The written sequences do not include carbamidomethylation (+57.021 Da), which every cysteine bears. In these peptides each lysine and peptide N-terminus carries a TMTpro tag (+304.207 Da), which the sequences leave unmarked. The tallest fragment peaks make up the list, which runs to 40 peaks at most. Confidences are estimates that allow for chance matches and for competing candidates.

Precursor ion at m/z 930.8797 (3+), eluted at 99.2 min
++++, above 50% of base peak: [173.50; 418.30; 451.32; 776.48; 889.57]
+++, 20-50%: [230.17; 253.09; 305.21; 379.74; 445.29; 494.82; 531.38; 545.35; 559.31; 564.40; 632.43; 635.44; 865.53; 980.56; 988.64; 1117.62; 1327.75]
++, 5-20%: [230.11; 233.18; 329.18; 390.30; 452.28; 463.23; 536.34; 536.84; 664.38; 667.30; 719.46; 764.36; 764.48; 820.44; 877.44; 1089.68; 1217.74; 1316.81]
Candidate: LLTSGIVTQVFPLHDTEALK
Confidence in the match: very strong
Elemental formula: C116[13C]14H214N26[15N]4O36
Monoisotopic mass: 2789.6188 Da
Cleavages seen: 18 of 19
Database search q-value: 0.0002
Protein match: Anoctamin (Ano10, A0ABK0LE79)
Protein's organism: Rattus norvegicus
Residues the ladder does not order: P12-L13
Fragment matches: 451.32 [y1], 776.48 [b5], 889.57 [b6], 418.30 [b1], 988.64 [b7], 531.38 [b2], 559.31 [y7^2+], 635.44 [y3], 1327.75 [y9], 980.56 [y6], 865.53 [y5], 564.40 [y2], 305.21 [whole tag], 632.43 [b3], 1117.62 [y7], 253.09 [int. HD], 719.46 [b4], 390.30 [a1], 230.11 [int. TQ], 1217.74 [b9], 664.38 [y9^2+], 764.48 [y4], 1089.68 [b8], 463.23 [int. PLHD], 329.18 [int. VTQ], 1316.81 [b10]

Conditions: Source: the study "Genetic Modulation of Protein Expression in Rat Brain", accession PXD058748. The origin of the sample is Rattus norvegicus. Sample details: material: whole brain. Enzymatic digestion was performed using trypsin. The peptide ions were fragmented by HCD; the mass spectrometer was Orbitrap Fusion.